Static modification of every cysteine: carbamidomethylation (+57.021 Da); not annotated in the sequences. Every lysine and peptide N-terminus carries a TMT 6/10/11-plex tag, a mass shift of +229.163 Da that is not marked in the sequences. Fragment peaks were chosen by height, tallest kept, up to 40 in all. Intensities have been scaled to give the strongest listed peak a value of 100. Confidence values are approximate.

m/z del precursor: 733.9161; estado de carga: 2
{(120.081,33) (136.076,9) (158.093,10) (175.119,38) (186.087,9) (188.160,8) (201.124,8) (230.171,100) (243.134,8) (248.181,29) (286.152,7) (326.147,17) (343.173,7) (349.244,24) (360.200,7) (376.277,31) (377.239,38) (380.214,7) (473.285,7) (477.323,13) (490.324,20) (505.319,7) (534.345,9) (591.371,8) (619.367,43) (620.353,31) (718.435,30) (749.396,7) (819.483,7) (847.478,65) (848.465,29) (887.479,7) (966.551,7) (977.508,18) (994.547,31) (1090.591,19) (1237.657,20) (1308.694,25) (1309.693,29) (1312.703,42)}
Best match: FLEVEFLGQR
Estimated confidence: very high
Chemical formula: C66[13C]4H108N15[15N]O18; Precursor mass error: +3.0 ppm; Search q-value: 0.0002; From protein: Isoform 2 of SWI/SNF-related matrix-associated actin-dependent regulator of chromatin subfamily A member 1 (SMARCA1, P28370-1); Residues: 545-554; Observed mass: 1465.818 Da; Residues whose order the peaks leave open: G8-Q9
Peak assignments: 230.171: intact tag; 847.478: b5; 619.367: b3; 175.119: y1; 377.239: b1; 120.081: immonium F; 994.547: b6; 620.353: y5; 718.435: b4; 848.465: y7; 349.244: a1; 490.324: b2; 1090.591: y9; 977.508: y8; 158.093: y1-17; 186.087: internal GQ; 243.134: internal LE; 591.371: a3; 286.152: y2-17; 749.396: y6; 966.551: a6; 343.173: y3-17; 473.285: y4; 819.483: a5; 360.200: y3

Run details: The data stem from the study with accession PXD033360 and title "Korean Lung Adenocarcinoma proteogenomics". This one is from Homo sapiens. The sample: material: lung tissue; clinical group: never-smoker lung adenocarcinoma without EGFR or ALK alteration; extract: tryptic peptides, high-pH reversed-phase fraction, global proteome; fraction: 10. Digested with trypsin. The instrument in this experiment was Q Exactive; ions were fragmented by HCD.